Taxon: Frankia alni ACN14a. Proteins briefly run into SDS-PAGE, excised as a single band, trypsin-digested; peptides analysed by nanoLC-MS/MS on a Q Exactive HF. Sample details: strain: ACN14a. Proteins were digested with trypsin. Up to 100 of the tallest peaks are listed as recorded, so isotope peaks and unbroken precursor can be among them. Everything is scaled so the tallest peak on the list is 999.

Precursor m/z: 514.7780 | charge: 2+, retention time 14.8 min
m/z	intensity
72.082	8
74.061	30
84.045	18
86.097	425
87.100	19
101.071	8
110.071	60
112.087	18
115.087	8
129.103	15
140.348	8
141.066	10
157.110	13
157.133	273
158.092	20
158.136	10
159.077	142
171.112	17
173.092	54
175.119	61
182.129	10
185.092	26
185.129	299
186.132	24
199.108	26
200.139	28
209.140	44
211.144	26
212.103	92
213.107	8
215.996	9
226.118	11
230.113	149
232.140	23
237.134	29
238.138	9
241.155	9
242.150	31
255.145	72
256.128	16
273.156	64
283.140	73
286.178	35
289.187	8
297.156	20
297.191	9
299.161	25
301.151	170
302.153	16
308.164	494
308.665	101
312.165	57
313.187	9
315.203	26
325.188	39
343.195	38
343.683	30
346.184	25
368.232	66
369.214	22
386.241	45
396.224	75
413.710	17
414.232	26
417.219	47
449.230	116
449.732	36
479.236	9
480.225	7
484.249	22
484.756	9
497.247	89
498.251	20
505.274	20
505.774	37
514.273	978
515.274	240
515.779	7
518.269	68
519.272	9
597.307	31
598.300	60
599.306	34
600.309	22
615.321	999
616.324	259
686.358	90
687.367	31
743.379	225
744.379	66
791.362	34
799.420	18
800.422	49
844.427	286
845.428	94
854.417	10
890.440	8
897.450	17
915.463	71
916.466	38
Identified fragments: [(175.119, "y1 +R"), (232.140, "y2 +G"), (346.184, "y3 +N"), (417.219, "y4 +A"), (518.269, "y5 +T"), (615.321, "y6 +P"), (308.164, "y6++"), (686.358, "y7 +A"), (343.683, "y7++"), (743.379, "y8 +G"), (844.427, "y9 +T"), (915.463, "y10 +A"), (185.129, "b2 +IA"), (286.178, "b3 +T"), (343.195, "b4 +G"), (414.232, "b5 +A"), (157.110, "y1-H2O"), (158.092, "y1-NH3"), (597.307, "y6-H2O"), (598.300, "y6-NH3"), (299.161, "y6-H2O++"), (413.710, "y9-H2O++"), (897.450, "y10-H2O"), (449.230, "y10-H2O++"), (325.188, "b4-H2O"), (396.224, "b5-H2O"), (157.133, "a2"), (315.203, "a4"), (386.241, "a5"), (505.774, "parent-H2O++"), (141.066, "int TG-H2O"), (159.077, "int TG"), (171.112, "int PT-CO"), (173.092, "int AT"), (199.108, "int PT"), (212.103, "int ATG-H2O"), (226.118, "int GAP"), (230.113, "int ATG"), (301.151, "int ATGA"), (74.061, "T immonium"), (86.097, "L/I immonium"), (112.087, "R-NH3 immonium"), (87.100, "L/I immonium 13C"), (158.136, "a2 13C"), (186.132, "b2 13C"), (213.107, "int ATG-H2O 13C"), (302.153, "int ATGA 13C"), (308.665, "y6++ 13C"), (449.732, "y10-H2O++ 13C"), (519.272, "y5 13C"), (599.306, "y6-NH3 13C"), (600.309, "y6-NH3 13C2"), (616.324, "y6 13C"), (687.367, "y7 13C"), (744.379, "y8 13C"), (845.428, "y9 13C"), (916.466, "y10 13C")]
ID: IATGAPTANGR
Estimated confidence: almost certain, 99%
Other candidates: none in contention
Elemental formula: C42H73N15O15 | Calculated monoisotopic mass: 1027.5411 Da | Error: +0.4 ppm | Matched intensity: 71% | Bonds covered: 10 of 10 | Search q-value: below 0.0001 | Species: Frankia alni | Order not shown by the fragments: none